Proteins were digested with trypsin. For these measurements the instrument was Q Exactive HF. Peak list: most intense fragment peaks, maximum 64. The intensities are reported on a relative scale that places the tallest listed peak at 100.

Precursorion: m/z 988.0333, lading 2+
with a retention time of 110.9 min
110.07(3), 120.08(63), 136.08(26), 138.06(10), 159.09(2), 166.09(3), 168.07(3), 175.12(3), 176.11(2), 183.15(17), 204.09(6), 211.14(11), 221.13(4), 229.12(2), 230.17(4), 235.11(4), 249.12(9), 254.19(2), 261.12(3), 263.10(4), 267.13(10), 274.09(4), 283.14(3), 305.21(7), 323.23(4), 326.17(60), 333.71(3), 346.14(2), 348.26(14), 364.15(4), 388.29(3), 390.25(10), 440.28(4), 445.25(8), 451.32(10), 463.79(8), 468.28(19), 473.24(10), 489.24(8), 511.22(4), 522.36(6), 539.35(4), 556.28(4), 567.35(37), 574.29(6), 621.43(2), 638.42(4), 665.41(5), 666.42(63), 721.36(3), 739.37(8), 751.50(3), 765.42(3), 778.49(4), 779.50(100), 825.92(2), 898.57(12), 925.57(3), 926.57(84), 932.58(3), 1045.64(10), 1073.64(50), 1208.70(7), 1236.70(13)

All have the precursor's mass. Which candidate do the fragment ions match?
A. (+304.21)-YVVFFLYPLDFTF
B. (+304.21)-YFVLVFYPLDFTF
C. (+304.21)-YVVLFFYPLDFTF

C

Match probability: 99%
Fragment assignments: imm F = 120.08, imm Y = 136.08, y1+ = 166.09, PL-CO internal = 183.15, PL internal = 211.14, LD internal = 229.12, DF-CO internal = 235.11, y2-H2O+ = 249.12, YP internal = 261.12, DF internal = 263.10, y2+ = 267.13, whole tag = 305.21, PLD internal = 326.17, DFT-H2O internal = 346.14, DFT internal = 364.15, a1+ = 440.28, b1+ = 468.28, PLDF internal = 473.24, YPLD internal = 489.24, y4-H2O+ = 511.22, a2+ = 539.35, b2+ = 567.35, PLDFT internal = 574.29, a3+ = 638.42, b3+ = 666.42, y6-H2O+ = 721.36, y6+ = 739.37, a4+ = 751.50, b4+ = 779.50, a5+ = 898.57, b5+ = 926.57, a6+ = 1045.64, b6+ = 1073.64, a7+ = 1208.70, b7+ = 1236.70